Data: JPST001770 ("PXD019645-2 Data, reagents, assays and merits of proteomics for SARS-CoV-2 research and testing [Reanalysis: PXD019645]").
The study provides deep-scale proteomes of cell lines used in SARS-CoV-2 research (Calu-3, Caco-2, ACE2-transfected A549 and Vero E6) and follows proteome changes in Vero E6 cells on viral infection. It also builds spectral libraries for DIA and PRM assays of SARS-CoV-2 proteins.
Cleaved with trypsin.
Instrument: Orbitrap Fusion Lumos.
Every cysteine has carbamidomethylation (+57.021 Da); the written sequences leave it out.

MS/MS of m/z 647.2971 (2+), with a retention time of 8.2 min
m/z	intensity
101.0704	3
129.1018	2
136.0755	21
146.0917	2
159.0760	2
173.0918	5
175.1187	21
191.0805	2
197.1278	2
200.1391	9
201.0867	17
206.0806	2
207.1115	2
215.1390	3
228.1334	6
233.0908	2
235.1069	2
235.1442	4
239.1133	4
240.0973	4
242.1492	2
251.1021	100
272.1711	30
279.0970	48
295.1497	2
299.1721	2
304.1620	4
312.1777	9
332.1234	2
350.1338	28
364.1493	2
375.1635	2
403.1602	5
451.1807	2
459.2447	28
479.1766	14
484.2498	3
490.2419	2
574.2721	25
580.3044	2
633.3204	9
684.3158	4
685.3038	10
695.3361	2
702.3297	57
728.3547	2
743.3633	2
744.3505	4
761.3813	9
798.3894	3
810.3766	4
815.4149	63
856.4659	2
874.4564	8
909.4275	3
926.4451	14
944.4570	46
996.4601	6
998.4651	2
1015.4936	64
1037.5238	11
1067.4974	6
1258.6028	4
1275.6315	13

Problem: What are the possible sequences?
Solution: DYAEIQDFHR
Estimated confidence: near certain, 99%
Alternative assignments: n/a

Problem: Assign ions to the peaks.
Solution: 251.1021 = a2; 1015.4936 = y8; 815.4149 = y6; 702.3297 = y5; 279.0970 = b2; 944.4570 = y7; 459.2447 = y3; 350.1338 = b3; 574.2721 = y4; 136.0755 = immonium Y; 175.1187 = y1; 201.0867 = int AE; 926.4451 = y7-H2O; 479.1766 = b4; 685.3038 = y5-NH3; 312.1777 = y2; 173.0918 = int AE-CO; 684.3158 = y5-H2O; 101.0704 = immonium Q; 798.3894 = y6-NH3; 998.4651 = y8-NH3; 332.1234 = b3-H2O; 364.1493 = int YAE; 451.1807 = a4; 295.1497 = y2-NH3; 207.1115 = int YA-CO; 242.1492 = int IQ; 235.1069 = int YA

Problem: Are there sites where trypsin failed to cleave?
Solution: No, none.

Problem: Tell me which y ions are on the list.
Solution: y1, y2, y3, y4, y5, y6, y7 and y8.

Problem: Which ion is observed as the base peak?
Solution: That peak, m/z 251.1021, is a2: the first 2 residues (DY), charge 1+, minus CO.

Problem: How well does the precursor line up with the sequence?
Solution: The calculated m/z equals 647.2966; accordingly, the error equals +0.8 ppm.